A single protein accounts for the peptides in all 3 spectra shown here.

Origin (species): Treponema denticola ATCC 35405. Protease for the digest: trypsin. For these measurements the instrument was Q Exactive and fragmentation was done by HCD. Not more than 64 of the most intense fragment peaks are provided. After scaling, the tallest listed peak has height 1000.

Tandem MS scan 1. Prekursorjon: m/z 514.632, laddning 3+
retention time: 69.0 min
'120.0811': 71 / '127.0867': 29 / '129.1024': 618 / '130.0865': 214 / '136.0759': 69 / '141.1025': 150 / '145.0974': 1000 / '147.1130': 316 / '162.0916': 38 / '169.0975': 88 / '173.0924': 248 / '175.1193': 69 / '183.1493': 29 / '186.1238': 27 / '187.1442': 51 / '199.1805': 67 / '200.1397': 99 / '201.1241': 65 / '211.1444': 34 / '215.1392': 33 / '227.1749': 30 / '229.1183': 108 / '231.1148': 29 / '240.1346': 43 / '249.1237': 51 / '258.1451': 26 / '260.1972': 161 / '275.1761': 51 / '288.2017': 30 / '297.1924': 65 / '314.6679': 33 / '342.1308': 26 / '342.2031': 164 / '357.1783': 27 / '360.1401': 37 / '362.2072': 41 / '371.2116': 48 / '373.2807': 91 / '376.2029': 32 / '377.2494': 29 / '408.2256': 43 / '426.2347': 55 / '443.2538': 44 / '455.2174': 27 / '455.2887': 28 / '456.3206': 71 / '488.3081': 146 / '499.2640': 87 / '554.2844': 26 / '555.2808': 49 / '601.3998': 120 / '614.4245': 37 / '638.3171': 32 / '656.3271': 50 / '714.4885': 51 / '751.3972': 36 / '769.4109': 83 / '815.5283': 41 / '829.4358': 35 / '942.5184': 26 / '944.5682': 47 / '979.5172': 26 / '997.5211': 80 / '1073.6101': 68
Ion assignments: 147.11: y1 +K, 260.20: y2 +I, 373.28: y3 +L, 187.14: y3++, 488.31: y4 +D, 815.53: y7 +TLI, 944.57: y8 +E, 1073.61: y9 +E, 173.09: b2 +TA, 129.10: y1-H2O, 130.09: y1-NH3, 145.10: a2, 141.10: internal AP-CO, 169.10: internal AP, 199.18: internal LI-CO, 200.14: internal AK, 201.12: internal ID-CO, 215.14: internal TL, 227.17: internal LI, 229.12: internal ID, 240.13: internal APA, 258.15: internal KE, 297.19: internal PAK, 342.13: internal EET-H2O, 342.20: internal LID, 360.14: internal EET, 426.23: internal PAKE, 443.25: internal TLID, 455.29: internal LIDL, 555.28: internal PAKEE, 656.33: internal PAKEET
Proposed sequence: TAPAKEETLIDLIK (99%)

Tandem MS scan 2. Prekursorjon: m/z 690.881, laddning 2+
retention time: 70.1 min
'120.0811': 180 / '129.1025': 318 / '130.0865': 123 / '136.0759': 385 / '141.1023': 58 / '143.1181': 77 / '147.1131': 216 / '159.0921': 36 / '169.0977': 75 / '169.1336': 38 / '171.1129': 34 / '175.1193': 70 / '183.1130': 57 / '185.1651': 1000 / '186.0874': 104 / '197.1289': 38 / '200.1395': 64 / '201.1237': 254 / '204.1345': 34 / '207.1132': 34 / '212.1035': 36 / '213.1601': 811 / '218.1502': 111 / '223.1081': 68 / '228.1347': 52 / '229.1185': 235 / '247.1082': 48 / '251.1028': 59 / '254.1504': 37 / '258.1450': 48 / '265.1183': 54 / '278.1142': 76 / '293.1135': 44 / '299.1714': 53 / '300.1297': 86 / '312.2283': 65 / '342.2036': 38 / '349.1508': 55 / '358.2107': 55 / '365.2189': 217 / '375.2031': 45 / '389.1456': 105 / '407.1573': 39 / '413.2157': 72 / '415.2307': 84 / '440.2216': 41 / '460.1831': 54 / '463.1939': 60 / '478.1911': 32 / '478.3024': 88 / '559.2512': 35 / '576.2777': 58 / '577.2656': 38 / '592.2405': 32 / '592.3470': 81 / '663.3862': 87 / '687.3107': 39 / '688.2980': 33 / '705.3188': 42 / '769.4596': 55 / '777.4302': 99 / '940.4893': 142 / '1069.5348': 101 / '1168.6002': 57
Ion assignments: 147.11: y1 +K, 218.15: y2 +A, 365.22: y3 +F, 478.30: y4 +I, 592.35: y5 +N, 663.39: y6 +A, 777.43: y7 +N, 940.49: y8 +Y, 1069.53: y9 +E, 1168.60: y10 +V, 213.16: b2 +VL, 312.23: b3 +V, 129.10: y1-H2O, 130.09: y1-NH3, 200.14: y2-H2O, 201.12: y2-NH3, 185.17: a2, 186.09: internal NA, 228.13: internal NI, 229.12: internal VE, 265.12: internal EY-CO, 278.11: internal YN, 293.11: internal EY, 299.17: internal ANI, 300.13: internal NAN, 342.20: internal LVE, 349.15: internal YNA, 375.20: internal NIF, 389.15: internal EYN-H2O, 407.16: internal EYN, 413.22: internal NANI, 463.19: internal YNAN, 478.19: internal EYNA, 120.08: imm(F), 136.08: imm(Y)
Proposed sequence: VLVEYNANIFAK (99%)

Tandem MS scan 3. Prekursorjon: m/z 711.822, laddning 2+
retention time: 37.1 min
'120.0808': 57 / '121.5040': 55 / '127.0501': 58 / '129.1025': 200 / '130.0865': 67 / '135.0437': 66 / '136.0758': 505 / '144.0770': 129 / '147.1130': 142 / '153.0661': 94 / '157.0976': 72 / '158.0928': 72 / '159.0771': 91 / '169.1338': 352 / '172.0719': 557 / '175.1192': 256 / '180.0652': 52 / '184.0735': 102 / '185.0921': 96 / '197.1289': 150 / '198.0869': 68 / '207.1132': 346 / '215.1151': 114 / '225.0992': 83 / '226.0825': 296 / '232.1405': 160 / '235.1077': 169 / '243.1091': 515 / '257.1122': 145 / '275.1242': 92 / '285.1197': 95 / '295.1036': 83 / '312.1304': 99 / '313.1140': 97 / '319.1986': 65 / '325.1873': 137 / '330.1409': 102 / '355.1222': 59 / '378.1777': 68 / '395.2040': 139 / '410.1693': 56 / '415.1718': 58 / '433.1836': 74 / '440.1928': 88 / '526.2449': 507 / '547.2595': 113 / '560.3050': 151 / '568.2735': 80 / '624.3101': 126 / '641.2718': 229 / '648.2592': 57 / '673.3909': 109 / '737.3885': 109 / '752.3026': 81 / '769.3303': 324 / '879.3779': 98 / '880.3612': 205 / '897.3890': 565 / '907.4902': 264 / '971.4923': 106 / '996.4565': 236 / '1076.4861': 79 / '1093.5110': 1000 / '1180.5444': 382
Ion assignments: 175.12: y1 +R, 232.14: y2 +G, 395.20: y3 +Y, 526.24: y4 +M, 641.27: y5 +D, 769.33: y6 +Q, 996.46: y8 +VQ, 1093.51: y9 +P, 547.26: y9++, 1180.54: y10 +S, 172.07: b2 +NG, 243.11: b3 +A, 330.14: b4 +S, 158.09: y1-NH3, 378.18: y3-NH3, 752.30: y6-NH3, 879.38: y7-H2O, 880.36: y7-NH3, 440.19: y7-H2O++, 1076.49: y9-NH3, 225.10: b3-H2O, 226.08: b3-NH3, 312.13: b4-H2O, 313.11: b4-NH3, 410.17: b5-NH3, 144.08: a2, 215.12: a3, 157.10: internal SP-CO, 159.08: internal AS, 169.13: internal PV-CO, 185.09: internal SP, 197.13: internal PV, 325.19: internal PVQ, 568.27: internal PVQQD, 136.08: imm(Y)
Proposed sequence: NGASPVQQDMYGR (90%)

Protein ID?
Ankyrin repeat protein (TDE_2693, Q73J83).

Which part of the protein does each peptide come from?
TAPAKEETLIDLIK (30-43), VLVEYNANIFAK (117-128), NGASPVQQDMYGR (707-719).

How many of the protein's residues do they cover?
In residues: 39 of 933, or 4%.